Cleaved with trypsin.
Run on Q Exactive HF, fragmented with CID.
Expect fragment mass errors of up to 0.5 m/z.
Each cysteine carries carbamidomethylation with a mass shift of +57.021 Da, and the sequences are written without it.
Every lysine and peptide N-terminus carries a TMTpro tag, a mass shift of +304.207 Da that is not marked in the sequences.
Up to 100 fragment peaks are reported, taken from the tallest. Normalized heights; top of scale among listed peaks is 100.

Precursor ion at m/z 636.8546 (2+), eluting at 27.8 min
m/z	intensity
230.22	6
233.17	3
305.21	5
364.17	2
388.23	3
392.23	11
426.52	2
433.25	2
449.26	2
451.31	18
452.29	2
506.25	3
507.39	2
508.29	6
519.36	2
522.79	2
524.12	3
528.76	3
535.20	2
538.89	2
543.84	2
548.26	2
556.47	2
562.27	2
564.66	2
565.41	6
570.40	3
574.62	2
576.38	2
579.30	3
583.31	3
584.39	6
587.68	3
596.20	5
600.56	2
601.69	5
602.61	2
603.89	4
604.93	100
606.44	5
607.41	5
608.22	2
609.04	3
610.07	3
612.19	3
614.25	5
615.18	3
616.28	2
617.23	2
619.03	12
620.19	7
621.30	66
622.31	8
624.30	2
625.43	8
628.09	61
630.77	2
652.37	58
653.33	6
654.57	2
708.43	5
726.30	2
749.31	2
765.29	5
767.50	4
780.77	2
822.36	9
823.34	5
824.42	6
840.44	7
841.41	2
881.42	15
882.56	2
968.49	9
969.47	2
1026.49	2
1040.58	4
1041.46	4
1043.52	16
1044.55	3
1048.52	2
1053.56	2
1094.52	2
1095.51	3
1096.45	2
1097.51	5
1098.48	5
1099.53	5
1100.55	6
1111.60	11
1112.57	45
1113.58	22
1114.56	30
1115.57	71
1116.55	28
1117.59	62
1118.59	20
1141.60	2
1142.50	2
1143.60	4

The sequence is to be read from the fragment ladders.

Precursor at m/z 636.8546 and 2+, hence neutral mass 1271.695 Da.

y ladder as read from the C-terminus, with water plus a proton (19.018) as the base:
y1 451.31: +432.29 = K(+304.21)
y2 565.41: +114.10 = N
y3 652.37: +86.96 = S
y4 767.50: +115.13 = D
y5 824.42: +56.92 = G
y6 881.42: +57.00 = G
Between the last y ion and the whole peptide (MH+): 391.28 = S with the terminal +304.21

b series (read from the N-terminus; start 1.007, a proton):
b1 392.23: +391.22 = S with the terminal +304.21
b2 449.26: +57.03 = G
b3 506.25: +56.99 = G
b4 621.30: +115.05 = D
b5 708.43: +87.13 = S
b6 822.36: +113.93 = N
MH+ minus water minus the last b ion: 432.33 = K(+304.21)

Matched peptide: SGGDSNK. Calculated mass: 1271.697 Da.

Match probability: 0.99
Interpreted peaks:
451.31  y1
565.41  y2
652.37  y3
767.50  y4
824.42  y5
881.42  y6
392.23  b1
449.26  b2
506.25  b3
621.30  b4
708.43  b5
822.36  b6
433.25  y1-H2O
628.09  precursor-H2O^2
452.29  y1 iso1
622.31  b4 iso1
653.33  y3 iso1
823.34  b6 iso1
882.56  y6 iso1